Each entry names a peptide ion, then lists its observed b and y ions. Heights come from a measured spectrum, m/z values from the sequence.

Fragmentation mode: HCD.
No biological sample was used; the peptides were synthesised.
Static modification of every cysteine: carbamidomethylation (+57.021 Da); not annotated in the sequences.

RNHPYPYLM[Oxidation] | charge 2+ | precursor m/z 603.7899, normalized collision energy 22
166.0532 / 29 <y1+>
271.1513 / 5 <b2+>
279.1373 / 25 <y2+>
334.6668 / 4 <b5++>
383.1932 / 3 <b6++>
408.2102 / 41 <b3+>
442.2006 / 4 <y3+>
464.7249 / 31 <b7++>
505.2630 / 4 <b4+>
521.2668 / 60 <b8++>
539.2534 / 85 <y4+>
668.3263 / 100 <b5+>
702.3167 / 5 <y5+>
765.3791 / 4 <b6+>
799.3695 / 31 <y6+>
928.4424 / 30 <b7+>
936.4284 / 4 <y7+>
1041.5265 / 33 <b8+>

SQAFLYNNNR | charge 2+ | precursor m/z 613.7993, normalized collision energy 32
175.1190 / 17 <y1+>
216.0979 / 93 <b2+>
287.1350 / 50 <b3+>
289.1619 / 3 <y2+>
403.2048 / 11 <y3+>
434.2034 / 7 <b4+>
517.2477 / 26 <y4+>
680.3110 / 81 <y5+>
793.3951 / 61 <y6+>
940.4636 / 73 <y7+>
1011.5007 / 100 <y8+>

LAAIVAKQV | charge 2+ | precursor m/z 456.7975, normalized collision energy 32
118.0863 / 5 <y1+>
185.1284 / 100 <b2+>
246.1448 / 18 <y2+>
256.1656 / 63 <b3+>
272.6763 / 2 <y5++>
329.2183 / 1 <y6++>
369.2496 / 5 <b4+>
374.2398 / 28 <y3+>
445.2769 / 32 <y4+>
468.3181 / 1 <b5+>
539.3552 / 1 <b6+>
544.3453 / 42 <y5+>
657.4294 / 12 <y6+>
728.4665 / 17 <y7+>
795.5087 / 2 <b8+>
799.5036 / 8 <y8+>

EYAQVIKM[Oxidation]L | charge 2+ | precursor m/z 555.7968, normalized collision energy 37
132.1019 / 7 <y1+>
279.1373 / 73 <y2+>
293.1132 / 37 <b2+>
364.1503 / 8 <b3+>
407.2323 / 100 <y3+>
492.2089 / 8 <b4+>
520.3163 / 31 <y4+>
591.2773 / 7 <b5+>
619.3848 / 17 <y5+>
747.4433 / 4 <y6+>
818.4804 / 7 <y7+>

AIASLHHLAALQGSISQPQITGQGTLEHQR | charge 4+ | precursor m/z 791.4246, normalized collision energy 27
175.1190 / 11 <y1+>
185.1284 / 14 <b2+>
303.1775 / 4 <y2+>
422.2454 / 7 <b8++>
440.2365 / 7 <y3+>
457.7640 / 18 <b9++>
488.9233 / 11 <y13+++>
493.2825 / 54 <b10++>
513.2598 / 4 <y9++>
549.8246 / 21 <b11++>
563.7836 / 7 <y10++>
569.2791 / 4 <y4+>
613.8538 / 32 <b12++>
620.3256 / 4 <y11++>
642.3646 / 14 <b13++>
682.3631 / 4 <y5+>
685.8806 / 11 <b14++>
689.0189 / 4 <y19+++>
730.3995 / 11 <b7+>
732.8813 / 100 <y13++>
783.4108 / 32 <y6+>
796.9106 / 11 <y14++>
840.4323 / 50 <y7+>
843.4835 / 7 <b8+>
849.9680 / 14 <b17++>
896.9686 / 11 <y16++>
914.5207 / 14 <b9+>
940.4847 / 21 <y17++>
962.5236 / 4 <b19++>
968.4908 / 7 <y8+>
968.9954 / 61 <y18++>
993.5234 / 18 <y28+++>
1025.5123 / 29 <y9+>
1033.0247 / 11 <y19++>
1098.6418 / 18 <b11+>
1126.5599 / 18 <y10+>
1239.6440 / 11 <y11+>
1464.7554 / 7 <y13+>

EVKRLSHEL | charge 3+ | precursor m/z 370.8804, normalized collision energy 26
132.1019 / 30 <y1+>
261.1445 / 2 <y2+>
377.7140 / 15 <y6++>
425.7483 / 40 <b7++>
441.7614 / 26 <y7++>
485.2354 / 4 <y4+>
490.2696 / 100 <b8++>

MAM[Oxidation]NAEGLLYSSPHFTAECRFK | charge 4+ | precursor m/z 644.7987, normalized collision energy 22
147.1128 / 3 <y1+>
203.0849 / 3 <b2+>
350.1203 / 3 <b3+>
460.5557 / 1 <y11+++>
464.1632 / 3 <b4+>
489.5663 / 3 <y12+++>
535.2003 / 4 <b5+>
543.9208 / 15 <y13+++>
581.6155 / 10 <y14+++>
598.2875 / 1 <y9++>
610.3130 / 3 <y4+>
619.3102 / 4 <y15+++>
638.3173 / 4 <y16+++>
646.8138 / 11 <y10++>
664.2429 / 3 <b6+>
681.3315 / 3 <y17+++>
690.3299 / 14 <y11++>
705.0106 / 1 <y18+++>
721.2643 / 29 <b7+>
733.8459 / 64 <y12++>
743.0249 / 3 <y19+++>
792.0367 / 3 <y20+++>
810.3927 / 3 <y6+>
815.3776 / 100 <y13++>
834.3484 / 32 <b8+>
871.9196 / 33 <y14++>
947.4325 / 11 <b9+>
956.9724 / 4 <y16++>

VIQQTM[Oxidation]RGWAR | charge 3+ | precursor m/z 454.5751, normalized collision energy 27
175.1190 / 2 <y1+>
213.1598 / 8 <b2+>
396.7003 / 1 <y6++>
432.2354 / 2 <y3+>
447.2242 / 5 <y7++>
511.2534 / 16 <y8++>
575.2827 / 100 <y9++>
631.8248 / 22 <y10++>

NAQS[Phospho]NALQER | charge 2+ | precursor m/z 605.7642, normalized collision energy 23
175.1190 / 21 <y1+>
186.0873 / 28 <b2+>
304.1616 / 46 <y2+>
314.1459 / 29 <b3+>
432.2201 / 66 <y3+>
481.1443 / 8 <b4+>
513.2242 / 100 <y8++>
545.3042 / 49 <y4+>
548.7428 / 63 <y9++>
595.1872 / 5 <b5+>
616.3413 / 39 <y5+>
666.2243 / 19 <b6+>
730.3842 / 19 <y6+>
779.3083 / 11 <b7+>
897.3826 / 76 <y7+>
907.3669 / 11 <b8+>
1025.4412 / 17 <y8+>
1036.4095 / 13 <b9+>

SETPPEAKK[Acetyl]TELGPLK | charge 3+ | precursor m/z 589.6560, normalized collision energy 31
147.1128 / 4 <y1+>
217.0819 / 30 <b2+>
318.1296 / 8 <b3+>
357.2496 / 3 <y3+>
414.2711 / 5 <y4+>
527.3552 / 4 <y5+>
563.8452 / 5 <y10++>
628.3665 / 4 <y11++>
656.3978 / 2 <y6+>
676.8928 / 54 <y12++>
725.4192 / 100 <y13++>
757.4454 / 5 <y7+>
775.9431 / 31 <y14++>
927.5510 / 4 <y8+>
1055.6459 / 3 <y9+>
1126.6830 / 3 <y10+>
1255.7256 / 2 <y11+>
1352.7784 / 9 <y12+>

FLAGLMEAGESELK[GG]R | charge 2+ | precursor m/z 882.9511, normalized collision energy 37
175.1190 / 52 <y1+>
261.1598 / 43 <b2+>
389.2183 / 14 <b4+>
417.2568 / 18 <y2+>
530.3409 / 26 <y3+>
746.4155 / 44 <y5+>
875.4581 / 16 <y6+>
932.4796 / 84 <y7+>
1003.5167 / 100 <y8+>
1132.5593 / 97 <y9+>
1263.5997 / 90 <y10+>
1433.7053 / 34 <y12+>
1504.7424 / 32 <y13+>

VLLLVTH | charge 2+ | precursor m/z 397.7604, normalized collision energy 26
156.0768 / 39 <y1+>
213.1598 / 58 <b2+>
257.1244 / 61 <y2+>
291.6841 / 4 <y5++>
326.2438 / 12 <b3+>
348.2262 / 2 <y6++>
356.1928 / 30 <y3+>
439.3279 / 2 <b4+>
469.2769 / 37 <y4+>
582.3610 / 100 <y5+>
695.4450 / 23 <y6+>

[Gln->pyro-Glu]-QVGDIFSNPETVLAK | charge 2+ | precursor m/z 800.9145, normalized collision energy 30
147.1128 / 10 <y1+>
211.1077 / 9 <b2+>
218.1499 / 8 <y2+>
268.1292 / 3 <b3+>
331.2340 / 17 <y3+>
379.2263 / 1 <y7++>
383.1561 / 100 <b4+>
430.3024 / 5 <y4+>
496.2402 / 48 <b5+>
531.3501 / 5 <y5+>
553.2980 / 1 <y10++>
643.3086 / 15 <b6+>
730.3406 / 3 <b7+>
757.4454 / 49 <y7+>
871.4883 / 22 <y8+>
958.5204 / 66 <y9+>
1105.5887 / 66 <y10+>
1218.6729 / 5 <y11+>